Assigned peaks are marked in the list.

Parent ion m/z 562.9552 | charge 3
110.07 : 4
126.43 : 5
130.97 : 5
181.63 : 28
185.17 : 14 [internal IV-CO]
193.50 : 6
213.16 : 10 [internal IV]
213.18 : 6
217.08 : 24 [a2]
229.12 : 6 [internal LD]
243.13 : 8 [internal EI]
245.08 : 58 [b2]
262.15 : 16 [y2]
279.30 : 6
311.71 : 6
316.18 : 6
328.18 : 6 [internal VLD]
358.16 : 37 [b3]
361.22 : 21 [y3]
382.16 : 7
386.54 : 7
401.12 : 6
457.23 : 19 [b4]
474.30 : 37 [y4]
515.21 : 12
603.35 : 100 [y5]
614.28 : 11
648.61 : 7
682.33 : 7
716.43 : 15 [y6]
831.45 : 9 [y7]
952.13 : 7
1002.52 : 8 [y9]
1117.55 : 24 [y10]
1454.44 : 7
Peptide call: DEIVLDGNDIELVSR (confidence 0.99)
PTMs: none | Elemental formula: C71H119N19O28 | Calculated mass: 1685.8472 Da | Mass error: -2.0 ppm | Explained intensity: 74% | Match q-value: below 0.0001 | Measured neutral mass: 1685.844 Da

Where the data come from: Taxonomy: Arabidopsis thaliana. The sample: genotype: DCS1 overexpression (YFP tag); treatment: immunoprecipitation bait DCS1 (YFP tag). The sample was digested using trypsin. MS instrument: Orbitrap Fusion | fragmentation: HCD.